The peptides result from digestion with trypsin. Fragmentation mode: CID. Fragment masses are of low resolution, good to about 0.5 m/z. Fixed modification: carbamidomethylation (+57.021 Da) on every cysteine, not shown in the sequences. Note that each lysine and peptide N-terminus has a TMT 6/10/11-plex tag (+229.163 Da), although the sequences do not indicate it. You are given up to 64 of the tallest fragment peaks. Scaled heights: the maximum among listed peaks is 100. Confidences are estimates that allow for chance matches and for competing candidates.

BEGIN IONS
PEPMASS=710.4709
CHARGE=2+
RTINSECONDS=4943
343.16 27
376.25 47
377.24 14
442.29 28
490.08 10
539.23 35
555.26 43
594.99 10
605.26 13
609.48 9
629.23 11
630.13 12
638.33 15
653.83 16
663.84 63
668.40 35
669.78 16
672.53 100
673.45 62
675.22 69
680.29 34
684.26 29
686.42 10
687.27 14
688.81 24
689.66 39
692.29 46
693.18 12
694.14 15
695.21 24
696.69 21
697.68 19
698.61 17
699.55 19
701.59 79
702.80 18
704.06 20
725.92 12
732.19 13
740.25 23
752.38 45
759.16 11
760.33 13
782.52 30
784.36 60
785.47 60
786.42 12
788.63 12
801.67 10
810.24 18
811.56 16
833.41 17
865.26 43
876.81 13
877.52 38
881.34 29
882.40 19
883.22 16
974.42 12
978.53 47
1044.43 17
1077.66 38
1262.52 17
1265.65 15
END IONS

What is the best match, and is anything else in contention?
{"LVLLNVYK": "99%"}

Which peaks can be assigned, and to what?
b1 343.16 | y1 376.25 | y1 isotope 377.24 | b2 442.29 | y2 539.23 | b3 555.26 | y3 638.33 | b4 668.40 | p-H2O^2 701.59 | y4 752.38 | b5 782.52 | y5 865.26 | b6 881.34 | b6 isotope 882.40 | y6 978.53 | b7 1044.43 | y7 1077.66

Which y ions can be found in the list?
y1, y2, y3, y4, y5, y6 and y7.

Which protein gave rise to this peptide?
tRNA N(3)-cytidine methyltransferase METTL6 (Mettl6, Q8BVH9), residues 170 to 177.

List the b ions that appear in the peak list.
b1, b2, b3, b4, b5, b6 and b7.